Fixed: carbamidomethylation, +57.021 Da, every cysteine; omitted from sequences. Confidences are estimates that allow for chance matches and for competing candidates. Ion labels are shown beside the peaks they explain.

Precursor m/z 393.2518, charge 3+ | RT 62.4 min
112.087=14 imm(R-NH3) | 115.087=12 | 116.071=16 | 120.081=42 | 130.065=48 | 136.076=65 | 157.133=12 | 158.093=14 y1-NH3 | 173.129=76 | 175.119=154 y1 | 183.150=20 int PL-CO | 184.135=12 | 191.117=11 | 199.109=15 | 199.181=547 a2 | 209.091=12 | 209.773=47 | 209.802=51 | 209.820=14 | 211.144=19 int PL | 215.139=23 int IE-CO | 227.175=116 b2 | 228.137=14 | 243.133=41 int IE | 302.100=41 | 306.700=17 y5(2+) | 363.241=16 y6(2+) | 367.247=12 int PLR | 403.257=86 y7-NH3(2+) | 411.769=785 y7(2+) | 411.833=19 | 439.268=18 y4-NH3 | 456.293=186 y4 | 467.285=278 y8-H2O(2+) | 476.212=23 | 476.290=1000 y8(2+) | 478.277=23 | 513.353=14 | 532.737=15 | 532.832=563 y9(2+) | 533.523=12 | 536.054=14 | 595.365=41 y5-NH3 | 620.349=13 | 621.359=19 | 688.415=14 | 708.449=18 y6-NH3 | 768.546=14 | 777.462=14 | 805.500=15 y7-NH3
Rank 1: LIEPLRPIAR
Estimated confidence: 0.99
Chemical formula: C54H96N16O13
Calculated monoisotopic mass: 1176.7343 Da
Explained intensity: 85%
Cleavages seen: 7 of 9
Protein: NADH dehydrogenase (BSQ49_00900, A0A3S6QM65)
Residues: 178-187

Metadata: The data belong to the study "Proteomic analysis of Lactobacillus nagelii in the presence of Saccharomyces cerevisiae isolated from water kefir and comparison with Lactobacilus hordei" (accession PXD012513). The sample was digested using trypsin. Recorded with HCD fragmentation (instrument: Q Exactive HF).